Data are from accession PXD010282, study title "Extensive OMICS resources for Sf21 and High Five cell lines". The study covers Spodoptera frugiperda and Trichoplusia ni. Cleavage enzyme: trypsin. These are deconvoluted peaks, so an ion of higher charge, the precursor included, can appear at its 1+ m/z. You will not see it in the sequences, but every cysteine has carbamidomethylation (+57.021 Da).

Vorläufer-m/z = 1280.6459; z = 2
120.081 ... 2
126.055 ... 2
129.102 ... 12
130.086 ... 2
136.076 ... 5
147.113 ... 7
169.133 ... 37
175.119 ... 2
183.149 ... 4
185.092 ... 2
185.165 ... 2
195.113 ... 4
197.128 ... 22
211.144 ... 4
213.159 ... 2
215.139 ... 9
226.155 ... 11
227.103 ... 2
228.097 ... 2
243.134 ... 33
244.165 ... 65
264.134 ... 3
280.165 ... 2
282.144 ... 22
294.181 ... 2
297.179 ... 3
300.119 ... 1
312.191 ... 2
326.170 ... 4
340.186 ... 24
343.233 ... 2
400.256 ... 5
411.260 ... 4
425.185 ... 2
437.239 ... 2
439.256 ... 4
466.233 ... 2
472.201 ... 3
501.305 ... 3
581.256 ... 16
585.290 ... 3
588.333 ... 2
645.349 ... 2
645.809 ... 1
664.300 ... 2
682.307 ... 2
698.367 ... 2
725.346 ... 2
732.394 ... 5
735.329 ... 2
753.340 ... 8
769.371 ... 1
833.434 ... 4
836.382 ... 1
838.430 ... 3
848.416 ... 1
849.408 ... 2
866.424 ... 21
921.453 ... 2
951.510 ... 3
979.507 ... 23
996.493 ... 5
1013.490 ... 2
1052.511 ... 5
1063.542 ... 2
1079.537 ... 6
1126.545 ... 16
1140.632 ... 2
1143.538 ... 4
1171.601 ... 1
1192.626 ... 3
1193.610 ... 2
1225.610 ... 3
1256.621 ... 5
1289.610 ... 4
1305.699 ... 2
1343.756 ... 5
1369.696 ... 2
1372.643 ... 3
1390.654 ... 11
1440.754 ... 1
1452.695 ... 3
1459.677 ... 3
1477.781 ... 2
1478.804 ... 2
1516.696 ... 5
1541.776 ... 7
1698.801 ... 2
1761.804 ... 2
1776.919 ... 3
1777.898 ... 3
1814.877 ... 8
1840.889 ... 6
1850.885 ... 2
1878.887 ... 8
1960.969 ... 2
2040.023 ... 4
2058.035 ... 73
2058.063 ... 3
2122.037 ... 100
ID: IEPVPPSPSDTAIIM[Oxidation]YTSGSTGVPK (confident, 99%)
Molecular formula: C113H182N26O39S
Theoretical neutral mass: 2559.2778 Da
Precursor mass error: -0.2 ppm
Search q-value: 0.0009
Measured neutral mass: 2559.277 Da
Order not shown by the fragments: I1-E2, P5-S7, P8-D10
Peak identities:
2122.04	y21
2058.04	y21-CH4SO
244.17	y2
169.13	int. PV-CO
243.13	b2
340.19	b3
282.14	int. PPS
197.13	int. PV
581.26	int. PPSPSD
129.10	y1-H2O
226.16	y2-H2O
215.14	a2
1541.78	y15
147.11	y1
1079.54	y11-CH4SO
1840.89	y18
136.08	imm Y
996.49	y10
1256.62	y12
732.39	y8
1052.51	y21-H2O(2+)
400.26	y4
1143.54	y11
439.26	b4
833.43	y9
195.11	int. PP
411.26	a4
326.17	int. EPV
472.20	int. PSDTA
585.29	int. PSDTAI
501.31	y5
264.13	int. PPS-H2O
1192.63	y12-CH4SO
1477.78	y15-CH4SO
185.09	int. PS
294.18	int. PVP
130.09	y1-NH3
588.33	y6
1369.70	y13
1305.70	y13-CH4SO
645.35	y7
343.23	y3
312.19	a3
227.10	int. EP
300.12	int. PSD
1440.75	y14